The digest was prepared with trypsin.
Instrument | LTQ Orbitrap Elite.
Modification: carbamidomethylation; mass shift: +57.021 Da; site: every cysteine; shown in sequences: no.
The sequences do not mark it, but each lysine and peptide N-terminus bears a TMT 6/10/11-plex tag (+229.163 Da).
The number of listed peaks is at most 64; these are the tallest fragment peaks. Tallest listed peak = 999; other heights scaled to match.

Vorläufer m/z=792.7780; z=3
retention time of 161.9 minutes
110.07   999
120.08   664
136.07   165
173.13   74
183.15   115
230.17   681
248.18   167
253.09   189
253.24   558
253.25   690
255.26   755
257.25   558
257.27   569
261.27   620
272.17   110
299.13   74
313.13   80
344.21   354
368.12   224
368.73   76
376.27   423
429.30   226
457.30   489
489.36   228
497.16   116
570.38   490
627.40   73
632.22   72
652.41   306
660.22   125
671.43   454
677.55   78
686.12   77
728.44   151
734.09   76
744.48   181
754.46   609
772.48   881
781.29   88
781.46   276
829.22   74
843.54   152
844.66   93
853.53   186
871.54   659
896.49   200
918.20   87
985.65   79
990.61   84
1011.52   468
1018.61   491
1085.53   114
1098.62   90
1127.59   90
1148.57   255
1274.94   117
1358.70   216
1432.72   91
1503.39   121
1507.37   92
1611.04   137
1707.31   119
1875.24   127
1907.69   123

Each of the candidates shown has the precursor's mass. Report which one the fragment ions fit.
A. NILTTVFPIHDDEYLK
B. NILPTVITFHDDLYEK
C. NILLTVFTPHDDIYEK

A fits best.

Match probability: 0.99
Ions assigned: 110.07 H immonium | 120.08 F immonium | 136.07 Y immonium | 230.17 intact tag | 253.09 HD internal | 344.21 b1 | 368.12 HDD internal | 376.27 y1 | 429.30 a2 | 457.30 b2 | 489.36 y2 | 497.16 HDDE internal | 570.38 b3 | 652.41 y3 | 671.43 b4 | 744.48 a5 | 754.46 b5-H2O | 772.48 b5 | 781.46 y4 | 853.53 b6-H2O | 871.54 b6 | 896.49 y5 | 990.61 a7 | 1011.52 y6 | 1018.61 b7 | 1148.57 y7 | 1358.70 y9